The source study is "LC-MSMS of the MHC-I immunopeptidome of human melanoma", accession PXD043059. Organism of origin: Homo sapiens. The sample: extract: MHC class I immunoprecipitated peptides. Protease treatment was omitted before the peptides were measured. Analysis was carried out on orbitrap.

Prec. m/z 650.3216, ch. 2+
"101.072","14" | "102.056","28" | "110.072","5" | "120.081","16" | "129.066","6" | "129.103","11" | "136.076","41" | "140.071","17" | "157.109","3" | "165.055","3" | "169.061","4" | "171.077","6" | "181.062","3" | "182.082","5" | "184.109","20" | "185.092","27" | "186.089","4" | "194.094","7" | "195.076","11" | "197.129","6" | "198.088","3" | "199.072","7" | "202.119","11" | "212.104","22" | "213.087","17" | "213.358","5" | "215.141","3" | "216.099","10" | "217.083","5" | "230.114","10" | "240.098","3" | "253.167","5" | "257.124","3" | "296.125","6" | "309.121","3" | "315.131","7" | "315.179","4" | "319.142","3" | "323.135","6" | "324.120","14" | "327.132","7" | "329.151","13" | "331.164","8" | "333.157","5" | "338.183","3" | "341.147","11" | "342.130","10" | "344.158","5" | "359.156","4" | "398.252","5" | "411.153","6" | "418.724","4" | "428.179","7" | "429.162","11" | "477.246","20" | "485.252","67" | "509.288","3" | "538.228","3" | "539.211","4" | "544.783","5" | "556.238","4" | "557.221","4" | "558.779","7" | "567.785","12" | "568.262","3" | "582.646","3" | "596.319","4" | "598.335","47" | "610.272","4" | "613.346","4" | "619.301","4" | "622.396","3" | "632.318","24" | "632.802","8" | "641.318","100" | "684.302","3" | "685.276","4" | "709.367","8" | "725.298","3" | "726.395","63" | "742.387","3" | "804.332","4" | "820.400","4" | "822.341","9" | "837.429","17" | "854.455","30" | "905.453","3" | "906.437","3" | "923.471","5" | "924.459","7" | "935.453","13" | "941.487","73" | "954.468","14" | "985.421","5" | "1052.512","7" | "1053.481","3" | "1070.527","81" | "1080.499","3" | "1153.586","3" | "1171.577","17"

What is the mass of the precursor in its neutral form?
Take the m/z, subtract 1.00728, multiply what remains by 2, and you get 1298.629 Da.

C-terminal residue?
F (phenylalanine).

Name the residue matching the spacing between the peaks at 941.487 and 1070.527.
A difference of 129.040 is observed; it matches glutamate (E), residue mass 129.043.

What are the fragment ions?
y2 329.151
y3 485.252
y4 598.335
y5 726.395
y6 854.455
y7 941.487
y8 1070.527
y9 1171.577
b2 230.114
b3 359.156
b9++ 567.785
y5-NH3 709.367
y6-NH3 837.429
y7-H2O 923.471
y7-NH3 924.459
y8-H2O 1052.512
b2-H2O 212.104
b2-NH3 213.087
b3-H2O 341.147
b3-NH3 342.130
b4-H2O 428.179
b4-NH3 429.162
b5-H2O 556.238
b5-NH3 557.221
b6-H2O 684.302
b6-NH3 685.276
b8-NH3 954.468
b8-H2O++ 477.246
b9-H2O++ 558.779
a1 101.072
a2 202.119
a3 331.164
prec-H2O++ 641.318
SQ-H2O internal 198.088
ES-H2O internal 199.072
SQ internal 216.099
ES internal 217.083
QQ internal 257.124
SQQ internal 344.158
QIR internal 398.252
imm E 102.056
imm F 120.081
imm Y 136.076

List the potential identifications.
QTESQQIRYF [confident]